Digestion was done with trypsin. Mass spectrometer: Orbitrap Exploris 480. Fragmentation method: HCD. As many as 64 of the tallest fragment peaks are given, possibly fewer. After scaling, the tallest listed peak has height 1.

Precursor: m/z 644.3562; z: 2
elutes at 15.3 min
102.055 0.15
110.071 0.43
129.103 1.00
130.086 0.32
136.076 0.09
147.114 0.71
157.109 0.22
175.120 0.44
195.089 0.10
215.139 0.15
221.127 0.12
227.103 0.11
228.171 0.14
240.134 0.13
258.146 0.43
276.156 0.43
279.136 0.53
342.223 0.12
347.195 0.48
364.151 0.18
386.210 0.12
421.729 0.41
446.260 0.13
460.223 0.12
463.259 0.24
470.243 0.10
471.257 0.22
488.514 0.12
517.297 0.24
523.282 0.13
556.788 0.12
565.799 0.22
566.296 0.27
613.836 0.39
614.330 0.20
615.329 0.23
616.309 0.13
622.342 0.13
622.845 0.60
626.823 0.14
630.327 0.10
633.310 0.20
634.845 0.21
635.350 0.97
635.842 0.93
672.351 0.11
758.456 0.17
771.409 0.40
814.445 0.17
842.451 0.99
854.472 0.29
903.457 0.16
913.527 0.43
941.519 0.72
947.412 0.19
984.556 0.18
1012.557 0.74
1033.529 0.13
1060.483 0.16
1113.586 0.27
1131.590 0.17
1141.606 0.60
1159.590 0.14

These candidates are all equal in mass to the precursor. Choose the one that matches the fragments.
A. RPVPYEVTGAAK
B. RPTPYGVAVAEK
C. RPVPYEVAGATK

Answer: B
b and y ions matched in the spectrum: 4 for A, 17 for B and 4 for C.

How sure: 90%
Ion assignments: [(147.11, "y1"), (276.16, "y2"), (347.20, "y3"), (446.26, "y4"), (517.30, "y5"), (1131.59, "y11"), (566.30, "y11(2+)"), (615.33, "b5"), (672.35, "b6"), (771.41, "b7"), (386.21, "b7(2+)"), (842.45, "b8"), (421.73, "b8(2+)"), (941.52, "b9"), (471.26, "b9(2+)"), (1012.56, "b10"), (1141.61, "b11"), (129.10, "y1-H2O"), (130.09, "y1-NH3"), (258.15, "y2-H2O"), (1113.59, "y11-H2O"), (913.53, "a9"), (984.56, "a10"), (635.35, "prec-H2O(2+)"), (635.84, "prec-NH3(2+)"), (102.06, "Imm-E"), (136.08, "Imm-Y")]